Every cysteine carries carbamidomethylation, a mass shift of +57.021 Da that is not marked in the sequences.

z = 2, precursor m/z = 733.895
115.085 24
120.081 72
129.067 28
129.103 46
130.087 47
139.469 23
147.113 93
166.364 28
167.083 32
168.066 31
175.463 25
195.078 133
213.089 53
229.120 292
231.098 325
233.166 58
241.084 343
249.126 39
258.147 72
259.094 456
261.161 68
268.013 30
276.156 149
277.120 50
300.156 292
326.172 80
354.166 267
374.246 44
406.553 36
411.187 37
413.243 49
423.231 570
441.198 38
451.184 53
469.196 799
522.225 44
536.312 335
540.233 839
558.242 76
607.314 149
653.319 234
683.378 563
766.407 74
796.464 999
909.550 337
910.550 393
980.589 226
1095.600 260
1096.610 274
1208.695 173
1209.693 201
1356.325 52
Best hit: EELDAILFIFEK
ID confidence: firm
Modified residues: none | Chemical formula: C70H107N13O21 | Theoretical neutral mass: 1465.7704 Da | Intensity explained: 87% | Organism: Homo sapiens | Residues whose order the peaks leave open: none
Marked peaks: 120.081 [imm F] | 129.103 [y1-18] | 130.087 [y1-17] | 147.113 [y1] | 229.120 [internal LD] | 231.098 [a2] | 233.166 [internal LF-28] | 241.084 [b2-18] | 249.126 [internal FE-28] | 258.147 [y2-18] | 259.094 [b2] | 261.161 [internal LF] | 276.156 [y2] | 277.120 [internal FE] | 300.156 [internal LDA] | 354.166 [b3-18] | 374.246 [internal ILF] | 413.243 [internal LDAI] | 423.231 [y3] | 469.196 [b4-18] | 536.312 [y4] | 540.233 [b5-18] | 558.242 [b5] | 653.319 [b6-18] | 683.378 [y5] | 766.407 [b7-18] | 796.464 [y6] | 909.550 [y7] | 980.589 [y8] | 1095.600 [y9] | 1096.610 [y9 iso1] | 1208.695 [y10] | 1209.693 [y10 iso1]

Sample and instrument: The material is from Homo sapiens. Enzyme: trypsin. Fragmented by HCD.